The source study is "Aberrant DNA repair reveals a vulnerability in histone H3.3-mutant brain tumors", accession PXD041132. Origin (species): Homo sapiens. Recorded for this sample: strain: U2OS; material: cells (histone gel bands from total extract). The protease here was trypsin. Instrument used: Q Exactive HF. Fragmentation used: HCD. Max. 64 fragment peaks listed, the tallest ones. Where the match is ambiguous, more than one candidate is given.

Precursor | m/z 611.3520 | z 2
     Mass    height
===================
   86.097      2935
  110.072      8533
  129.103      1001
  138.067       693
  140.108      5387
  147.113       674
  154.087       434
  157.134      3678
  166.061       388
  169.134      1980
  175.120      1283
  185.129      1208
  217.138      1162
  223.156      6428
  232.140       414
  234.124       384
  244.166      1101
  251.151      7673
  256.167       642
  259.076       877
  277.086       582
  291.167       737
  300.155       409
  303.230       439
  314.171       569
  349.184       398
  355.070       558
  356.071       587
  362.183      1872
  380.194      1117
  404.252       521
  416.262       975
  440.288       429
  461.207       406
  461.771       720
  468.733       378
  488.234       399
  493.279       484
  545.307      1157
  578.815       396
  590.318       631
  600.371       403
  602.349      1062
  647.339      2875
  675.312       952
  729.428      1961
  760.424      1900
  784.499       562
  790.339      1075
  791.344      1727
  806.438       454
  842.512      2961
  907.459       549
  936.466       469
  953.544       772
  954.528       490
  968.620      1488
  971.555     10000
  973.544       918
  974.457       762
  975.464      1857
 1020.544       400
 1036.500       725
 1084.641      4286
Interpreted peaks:
y1 +R	175.120
y2 +G	232.140
y3 +K(prop)	416.262
y4 +E	545.307
y5 +K(prop)	729.428
y6 +L	842.512
y7 +E	971.555
y8 +L	1084.641
b2 +HL	251.151
b3 +E	380.194
b4 +L	493.279
b6 +K(prop)E	806.438
y7-H2O	953.544
y7-NH3	954.528
b3-H2O	362.183
b7-NH3	973.544
a2	223.156
parent-H2O²⁺	602.349
internal-K(prop)E	314.171
imm. L/I	86.097
imm. H	110.072
Candidate sequences:
* HLELK(prop)EK(prop)GR (90%)
Mods: propionylation on K5 and propionylation on K7 | Theoretical neutral mass: 1220.6877 Da | Share of listed intensity explained: 57% | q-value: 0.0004 | From protein: N-alpha-acetyltransferase 10 (NAA10, P41227) | Residues: 161-169 | Protein's organism: Homo sapiens | Stretches of unproven order: none